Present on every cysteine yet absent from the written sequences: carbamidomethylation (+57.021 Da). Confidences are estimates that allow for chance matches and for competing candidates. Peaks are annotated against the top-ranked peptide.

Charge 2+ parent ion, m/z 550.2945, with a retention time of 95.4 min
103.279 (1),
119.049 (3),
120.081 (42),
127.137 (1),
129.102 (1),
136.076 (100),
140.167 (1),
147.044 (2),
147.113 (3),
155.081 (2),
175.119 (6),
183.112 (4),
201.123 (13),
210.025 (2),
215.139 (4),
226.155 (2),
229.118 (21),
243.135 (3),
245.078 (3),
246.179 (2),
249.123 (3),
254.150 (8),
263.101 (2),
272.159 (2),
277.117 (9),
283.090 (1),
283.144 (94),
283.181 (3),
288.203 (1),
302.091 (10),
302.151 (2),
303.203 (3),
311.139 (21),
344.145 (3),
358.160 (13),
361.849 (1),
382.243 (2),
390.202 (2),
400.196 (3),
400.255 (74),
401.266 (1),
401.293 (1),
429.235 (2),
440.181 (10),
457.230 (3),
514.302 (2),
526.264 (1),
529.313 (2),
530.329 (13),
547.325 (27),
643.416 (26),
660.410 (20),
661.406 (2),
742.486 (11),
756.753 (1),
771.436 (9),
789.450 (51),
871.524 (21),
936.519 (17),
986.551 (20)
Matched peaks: imm. F (120.081), y1-H2O (129.102), imm. Y (136.076), y1 (147.113), internal-PG (155.081), internal-EI-CO (215.139), internal-EI (243.135), y2 (246.179), internal-FE-CO (249.123), internal-PGV (254.150), internal-FE (277.117), a2 (283.144), internal-FPG (302.151), y3 (303.203), b2 (311.139), y4-H2O (382.243), internal-FEI (390.202), y4 (400.255), b3 (440.181), y5 (547.325), y6 (660.410), y7-H2O (771.436), y7 (789.450), y8 (936.519)
Proposed peptide: YFEIFPGVK, 99%
Mods: none; Molecular formula: C56H78N10O13; Precursor error: -0.5 ppm; Intensity explained: 72%; Protein: DNA polymerase I (polA, A0A3Q8C9T4); Position in protein: 755-763

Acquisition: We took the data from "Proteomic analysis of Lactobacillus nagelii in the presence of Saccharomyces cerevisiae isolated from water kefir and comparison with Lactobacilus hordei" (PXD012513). Recorded for this sample: organism: Liquorilactobacillus hordei; strain: TMW 1.1822; material: whole culture cells; treatment: none (single culture); time: 10 hour; medium: water kefir medium. Digest: trypsin. Acquisition details: instrument Q Exactive HF, fragmentation HCD.